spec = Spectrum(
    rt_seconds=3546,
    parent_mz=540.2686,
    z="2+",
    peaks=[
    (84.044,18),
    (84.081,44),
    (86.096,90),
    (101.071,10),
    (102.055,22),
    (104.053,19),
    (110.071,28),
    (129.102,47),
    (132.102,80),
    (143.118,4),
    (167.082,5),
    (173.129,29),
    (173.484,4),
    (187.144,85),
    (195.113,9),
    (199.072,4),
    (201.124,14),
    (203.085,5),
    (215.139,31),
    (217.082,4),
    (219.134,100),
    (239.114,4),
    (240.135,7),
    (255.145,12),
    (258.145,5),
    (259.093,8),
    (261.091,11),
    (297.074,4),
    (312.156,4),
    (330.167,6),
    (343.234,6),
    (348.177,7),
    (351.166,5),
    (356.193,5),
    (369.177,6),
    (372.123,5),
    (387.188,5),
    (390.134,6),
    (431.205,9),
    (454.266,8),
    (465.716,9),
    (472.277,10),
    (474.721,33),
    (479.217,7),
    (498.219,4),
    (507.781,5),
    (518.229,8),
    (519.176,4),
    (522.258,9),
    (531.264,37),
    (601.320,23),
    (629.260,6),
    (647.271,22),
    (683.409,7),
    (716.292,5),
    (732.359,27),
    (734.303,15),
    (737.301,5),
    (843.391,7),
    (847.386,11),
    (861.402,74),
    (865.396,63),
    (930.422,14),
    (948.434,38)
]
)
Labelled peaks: y2 = 219.13, imm L/I = 86.10, a2 = 187.14, y1 = 132.10, b7 = 861.40, y7 = 865.40, imm K-NH3 = 84.08, b8 = 948.43, parent-H2O(2+) = 531.26, b8(2+) = 474.72, b2 = 215.14, b6 = 732.36, b5 = 601.32, imm E = 102.06, imm M = 104.05, imm E-H2O = 84.04, y2-H2O = 201.12, b8-H2O = 930.42, internal EM = 261.09, y7-H2O = 847.39, b4 = 472.28, b8-H2O(2+) = 465.72, b7(2+) = 431.21, internal KEEM = 518.23, b4-H2O = 454.27, internal EE = 259.09, y4 = 479.22, internal KE-H2O = 240.14, y3 = 348.18, b7-H2O = 843.39, internal EEM = 390.13, b3 = 343.23, internal KEE-H2O = 369.18, y3-H2O = 330.17, internal EEM-H2O = 372.12, internal KEE = 387.19, internal KE = 258.15, y6 = 737.30, internal ES-H2O = 199.07, internal ES = 217.08, internal EEME = 519.18
Suggested sequence: TLKEEMESL (99%)
Molecular formula: C45H78N10O18S
Theoretical neutral mass: 1078.5216 Da
Precursor mass error: +0.9 ppm
Share of listed intensity explained: 79%
Backbone bonds with an ion: 7 of 8
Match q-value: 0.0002
Source protein: CTTNBP2 N-terminal-like protein (CTTNBP2NL, Q9P2B4)
Location: 262-270
Species: Homo sapiens
Residues whose order the peaks leave open: T1-L2

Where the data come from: This one is from Homo sapiens. The sample: run type: fraction series; strain: SK-N-MC expressing HLA-A*02:01; material: cells; health: Ewing sarcoma; treatment: interferon gamma; dose: 100 IU/mL; time: 24 h; extract: HLA class I peptides (bb7.2 immunoprecipitation); fraction: 1. Digestion enzyme: none used. MS/MS on Orbitrap Fusion, fragmentation by HCD.